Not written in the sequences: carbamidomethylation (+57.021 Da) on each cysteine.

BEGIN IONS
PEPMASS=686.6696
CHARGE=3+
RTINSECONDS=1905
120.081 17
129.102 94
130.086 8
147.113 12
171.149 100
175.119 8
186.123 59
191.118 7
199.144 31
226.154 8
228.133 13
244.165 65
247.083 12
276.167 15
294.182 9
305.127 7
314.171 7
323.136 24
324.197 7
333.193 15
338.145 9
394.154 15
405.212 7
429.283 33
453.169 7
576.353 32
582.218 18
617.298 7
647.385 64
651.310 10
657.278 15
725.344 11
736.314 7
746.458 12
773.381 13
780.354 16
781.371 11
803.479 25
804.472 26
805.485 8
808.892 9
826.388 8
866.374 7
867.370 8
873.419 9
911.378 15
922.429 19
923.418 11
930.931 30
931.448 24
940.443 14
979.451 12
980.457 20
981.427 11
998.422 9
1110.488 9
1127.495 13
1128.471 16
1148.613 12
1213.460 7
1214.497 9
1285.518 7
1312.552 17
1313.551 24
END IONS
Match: VVDEAHEMSEQGVAFGKPK
Confidence: firm
Molecular formula: C89H140N24O30S; Error: -0.9 ppm; Share of listed intensity explained: 60%; Bond coverage: 13 of 18; Source protein: Dihydrolipoyl dehydrogenase (lpdA, Q5ZVD8); Observed mass: 2056.987 Da
Ions assigned: 120.081 (imm(F)), 129.102 (y1-H2O), 130.086 (y1-NH3), 147.113 (y1), 171.149 (a2), 186.123 (internal GK), 199.144 (b2), 226.154 (y2-H2O), 228.133 (internal GVA), 244.165 (y2), 314.171 (b3), 324.197 (y6++), 333.193 (internal FGK), 338.145 (internal EAH), 429.283 (y4), 453.169 (internal DEAH), 576.353 (y5), 647.385 (y6), 651.310 (b6), 746.458 (y7), 780.354 (b7), 803.479 (y8), 911.378 (b8), 998.422 (b9), 1312.552 (b12), 1313.551 (b12 isotope)

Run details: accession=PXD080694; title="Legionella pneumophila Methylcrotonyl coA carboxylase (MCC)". Species in the dataset: Legionella pneumophila subsp. pneumophila and Legionella pneumophila subsp. pneumophila str. Philadelphia 1. Recorded for this sample: strain: Philadelphia 1 (ATCC 33152); extract: StrepXT affinity purification, SDS-PAGE gel band. Peptides were produced with trypsin as the protease. The spectra were recorded on Orbitrap Exploris 240.